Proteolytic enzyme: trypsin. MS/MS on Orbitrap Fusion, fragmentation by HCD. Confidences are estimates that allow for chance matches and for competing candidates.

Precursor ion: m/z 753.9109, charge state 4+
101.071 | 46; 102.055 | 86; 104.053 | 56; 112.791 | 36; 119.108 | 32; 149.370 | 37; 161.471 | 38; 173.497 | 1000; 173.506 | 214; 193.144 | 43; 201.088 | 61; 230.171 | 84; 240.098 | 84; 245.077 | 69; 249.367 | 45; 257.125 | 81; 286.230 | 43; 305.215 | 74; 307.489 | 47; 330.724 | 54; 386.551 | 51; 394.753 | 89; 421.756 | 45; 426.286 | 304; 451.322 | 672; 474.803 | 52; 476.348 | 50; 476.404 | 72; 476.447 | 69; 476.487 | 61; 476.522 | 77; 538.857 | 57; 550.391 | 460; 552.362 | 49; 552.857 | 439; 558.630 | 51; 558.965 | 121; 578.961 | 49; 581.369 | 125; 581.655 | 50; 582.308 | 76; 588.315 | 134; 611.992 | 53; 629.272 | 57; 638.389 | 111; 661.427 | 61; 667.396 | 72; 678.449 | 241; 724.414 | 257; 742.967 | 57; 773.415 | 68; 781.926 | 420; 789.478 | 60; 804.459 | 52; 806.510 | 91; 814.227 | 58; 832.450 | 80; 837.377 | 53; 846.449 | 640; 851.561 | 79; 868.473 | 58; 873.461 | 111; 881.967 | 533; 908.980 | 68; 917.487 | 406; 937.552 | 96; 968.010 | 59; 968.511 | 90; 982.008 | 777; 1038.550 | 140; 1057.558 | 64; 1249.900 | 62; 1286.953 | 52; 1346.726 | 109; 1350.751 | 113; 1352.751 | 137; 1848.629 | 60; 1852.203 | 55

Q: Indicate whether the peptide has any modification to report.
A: Yes. Reportable: a TMTpro tag on the N-terminus, a TMTpro tag on K1 and a TMTpro tag on K20.

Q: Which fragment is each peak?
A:
451.322	y1
550.391	y2
678.449	y3
806.510	y4
937.552	y5
851.561	b2
426.286	b2++
552.857	b5++
581.369	b6++
638.389	b7++
724.414	b9++
781.926	b10++
846.449	b11++
881.967	b12++
917.487	b13++
982.008	b14++
1038.550	b15++
661.427	y3-NH3
789.478	y4-NH3
773.415	b10-NH3++
873.461	b12-NH3++
908.980	b13-NH3++
201.088	int. EA
245.077	int. DE
257.125	int. QQ
101.071	immonium Q
102.055	immonium E
104.053	immonium M
305.215	intact tag

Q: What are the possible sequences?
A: [+304.2071]-K[+304.2071]NPGVGNGDDEAAELMQQVK[+304.2071] - confident

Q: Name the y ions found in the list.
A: y1, y2, y3, y4 and y5.